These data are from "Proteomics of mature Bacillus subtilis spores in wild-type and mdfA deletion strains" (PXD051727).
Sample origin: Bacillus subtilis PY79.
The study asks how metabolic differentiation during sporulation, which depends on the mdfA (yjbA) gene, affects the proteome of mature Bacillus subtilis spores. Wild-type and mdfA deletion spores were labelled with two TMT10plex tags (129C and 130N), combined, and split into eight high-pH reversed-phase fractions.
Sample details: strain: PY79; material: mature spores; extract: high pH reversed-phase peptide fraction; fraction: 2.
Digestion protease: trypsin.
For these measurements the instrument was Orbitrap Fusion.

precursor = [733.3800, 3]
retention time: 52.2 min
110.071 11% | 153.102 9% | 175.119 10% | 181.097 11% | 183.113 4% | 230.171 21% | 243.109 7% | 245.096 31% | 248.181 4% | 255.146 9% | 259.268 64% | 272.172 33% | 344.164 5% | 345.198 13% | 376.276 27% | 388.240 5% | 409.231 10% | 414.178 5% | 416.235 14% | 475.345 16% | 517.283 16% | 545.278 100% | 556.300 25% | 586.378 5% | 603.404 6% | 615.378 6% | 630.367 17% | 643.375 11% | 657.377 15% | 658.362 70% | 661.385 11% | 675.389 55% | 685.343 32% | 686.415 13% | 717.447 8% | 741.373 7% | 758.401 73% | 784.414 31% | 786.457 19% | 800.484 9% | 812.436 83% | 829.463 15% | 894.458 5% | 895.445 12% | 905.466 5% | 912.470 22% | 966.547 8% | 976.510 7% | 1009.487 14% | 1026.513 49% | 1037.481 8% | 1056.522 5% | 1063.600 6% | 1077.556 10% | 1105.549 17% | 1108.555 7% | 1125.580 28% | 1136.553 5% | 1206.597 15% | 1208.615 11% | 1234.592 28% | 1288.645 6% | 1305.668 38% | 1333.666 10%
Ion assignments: 376.276 (y1 +K(+229.16)), 475.345 (y2 +V), 603.404 (y3 +Q), 717.447 (y4 +N), 643.375 (b3 +(+229.16)-RQE), 758.401 (b4 +N(+0.98)), 905.466 (b5 +F), 976.510 (b6 +A), 1105.549 (b7 +E), 1234.592 (b8 +E), 1333.666 (b9 +V), 586.378 (y3-NH3), 800.484 (y5-CH4SO), 741.373 (b4-NH3), 615.378 (a3), 1077.556 (a7), 1206.597 (a8), 1305.668 (a9), 230.171 (cleaved tag)
Interpretation: (+229.16)-RQEN(+0.98)FAEEVM(+15.99)NQVK(+229.16) with an M+1 precursor, 85%
Modifications: a TMT 6/10/11-plex tag on the N-terminus, deamidation on N4, oxidation on M10 and a TMT 6/10/11-plex tag on K14; Molecular formula: C88[13C]8H155N23[15N]2O31S; Monoisotopic mass: 2196.1251 Da; Explained intensity: 25%; Bonds covered: 11 of 13; Protein: Elongation factor Ts (tsf, P80700); Position in protein: 279-292; Species: Bacillus subtilis; Precursor neutral mass: 2197.118 Da (M+1 peak)